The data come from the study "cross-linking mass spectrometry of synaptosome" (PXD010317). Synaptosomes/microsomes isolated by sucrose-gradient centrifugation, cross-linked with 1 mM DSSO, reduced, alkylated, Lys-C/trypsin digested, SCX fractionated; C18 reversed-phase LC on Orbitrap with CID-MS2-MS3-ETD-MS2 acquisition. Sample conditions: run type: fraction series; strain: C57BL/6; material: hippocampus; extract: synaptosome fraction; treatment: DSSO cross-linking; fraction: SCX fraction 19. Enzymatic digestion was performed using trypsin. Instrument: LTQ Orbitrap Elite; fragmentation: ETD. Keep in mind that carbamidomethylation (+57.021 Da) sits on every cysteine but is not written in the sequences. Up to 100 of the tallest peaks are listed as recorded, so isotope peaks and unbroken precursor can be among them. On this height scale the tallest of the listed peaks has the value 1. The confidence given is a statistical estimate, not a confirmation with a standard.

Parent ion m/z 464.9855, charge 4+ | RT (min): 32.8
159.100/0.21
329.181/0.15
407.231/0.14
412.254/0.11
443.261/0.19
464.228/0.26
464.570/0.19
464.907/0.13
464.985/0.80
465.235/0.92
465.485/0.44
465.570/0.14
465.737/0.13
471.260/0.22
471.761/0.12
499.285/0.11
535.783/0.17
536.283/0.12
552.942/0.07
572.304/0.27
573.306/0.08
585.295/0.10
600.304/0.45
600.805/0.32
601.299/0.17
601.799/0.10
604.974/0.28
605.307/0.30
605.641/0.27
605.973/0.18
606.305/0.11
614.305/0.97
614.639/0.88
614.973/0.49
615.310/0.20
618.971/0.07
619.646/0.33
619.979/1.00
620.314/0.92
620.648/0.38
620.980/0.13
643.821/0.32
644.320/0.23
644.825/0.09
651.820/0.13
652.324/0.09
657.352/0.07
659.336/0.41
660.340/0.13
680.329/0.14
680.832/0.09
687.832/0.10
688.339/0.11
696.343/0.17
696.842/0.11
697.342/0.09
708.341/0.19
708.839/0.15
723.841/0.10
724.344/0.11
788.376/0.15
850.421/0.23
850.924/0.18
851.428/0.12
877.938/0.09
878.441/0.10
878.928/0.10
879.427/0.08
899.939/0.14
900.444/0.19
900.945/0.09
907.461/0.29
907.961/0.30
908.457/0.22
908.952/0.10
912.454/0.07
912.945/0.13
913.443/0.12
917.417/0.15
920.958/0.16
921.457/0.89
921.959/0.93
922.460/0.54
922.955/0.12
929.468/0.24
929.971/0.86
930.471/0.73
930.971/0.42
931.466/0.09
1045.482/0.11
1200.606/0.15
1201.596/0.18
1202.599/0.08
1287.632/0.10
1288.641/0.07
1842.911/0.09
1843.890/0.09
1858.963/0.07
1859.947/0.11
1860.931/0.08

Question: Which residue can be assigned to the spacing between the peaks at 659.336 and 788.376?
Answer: Spacing 129.040 -> glutamate (E), residue mass 129.043.

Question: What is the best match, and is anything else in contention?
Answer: SLPQESEEQRTGSRPR (near certain)

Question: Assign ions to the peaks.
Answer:
159.100: z1
329.181: z6++
407.231: z7++
412.254: z3
443.261: c4
464.985: prec++++
465.235: prec++++ isotope
465.485: prec++++ 2nd isotope
465.737: prec++++ 3rd isotope
471.260: z8++
471.761: z8++ isotope
499.285: z4
535.783: z9++
536.283: z9++ isotope
572.304: c5
573.306: c5 isotope
585.295: z15+++
619.646: prec+++
643.821: z11++
644.320: z11++ isotope
644.825: z11++ 2nd isotope
651.820: c11++
652.324: c11++ isotope
657.352: z6
659.336: c6
660.340: c6 isotope
680.329: c12++
680.832: c12++ isotope
708.341: z12++
708.839: z12++ isotope
723.841: c13++
724.344: c13++ isotope
788.376: c7
850.421: c15++
850.924: c15++ isotope
851.428: c15++ 2nd isotope
1045.482: c9
1200.606: z10+H
1287.632: z11+H
1288.641: z11+H isotope

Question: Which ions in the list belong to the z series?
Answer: z1, z3, z4, z6, z7, z8, z9, z11, z12 and z15.

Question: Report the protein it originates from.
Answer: DDRGK domain-containing protein 1 (Ddrgk1, Q80WW9), residues 51 to 66.

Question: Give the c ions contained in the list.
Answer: c4, c5, c6, c7, c9, c11, c12, c13 and c15.

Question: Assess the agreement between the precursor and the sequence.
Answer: Calculated m/z: 464.9857; error: -0.4 ppm.